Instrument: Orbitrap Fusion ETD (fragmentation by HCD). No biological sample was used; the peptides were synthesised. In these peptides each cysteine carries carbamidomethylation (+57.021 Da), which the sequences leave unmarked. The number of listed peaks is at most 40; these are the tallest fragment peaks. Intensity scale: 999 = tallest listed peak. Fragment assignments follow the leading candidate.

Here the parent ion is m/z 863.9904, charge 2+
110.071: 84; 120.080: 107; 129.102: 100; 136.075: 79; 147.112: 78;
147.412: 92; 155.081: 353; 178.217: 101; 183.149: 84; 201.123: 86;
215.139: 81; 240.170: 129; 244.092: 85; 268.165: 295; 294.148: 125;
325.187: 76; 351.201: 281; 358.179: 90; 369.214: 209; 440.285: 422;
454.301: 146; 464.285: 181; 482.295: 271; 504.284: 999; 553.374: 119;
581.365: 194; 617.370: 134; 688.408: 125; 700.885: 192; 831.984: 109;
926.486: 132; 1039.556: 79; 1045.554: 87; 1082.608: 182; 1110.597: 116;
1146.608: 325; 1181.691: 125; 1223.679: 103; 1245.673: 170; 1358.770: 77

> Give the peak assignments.
y(1) +K = 147.112; y(2) +M(+15.99) = 294.148; y(4) +PL = 504.284; y(5) +L = 617.370; y(6) +A = 688.408; y(9) +EDI = 1045.554; y(10) +T = 1146.608; y(11) +V = 1245.673; y(12) +L = 1358.770; b(2) +PG = 155.081; b(3) +I = 268.165; b(4) +T = 369.214; b(5) +L = 482.295; b(6) +V = 581.365; b(9) +TED = 926.486; b(10) +I = 1039.556; b(11) +A = 1110.597; b(12) +L = 1223.679; y(1)-H2O = 129.102; y(4)-CH4SO = 440.285; y(11)-CH4SO = 1181.691; b(4)-H2O = 351.201; b(5)-H2O = 464.285; a(3) = 240.170; a(5) = 454.301; a(6) = 553.374; a(11) = 1082.608; parent-CH4SO^2 = 831.984; VT internal = 201.123; IT internal = 215.139; PLM(+15.99) internal = 358.179

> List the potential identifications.
PGITLVTEDIALPLM(+15.99)K [0.99]

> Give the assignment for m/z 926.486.
m/z: 926.486 | Ion: b(9) | Description: the first 9 residues (PGITLVTED), charge 1+

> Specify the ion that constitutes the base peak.
The ion y(4) gives the peak at m/z 504.284; it corresponds to the last 4 residues (PLMK), charge 1+.

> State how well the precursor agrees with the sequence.
+4.4 ppm, based on a calculated m/z of 863.9866.

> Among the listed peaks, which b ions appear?
b2, b3, b4, b5, b6, b9, b10, b11 and b12.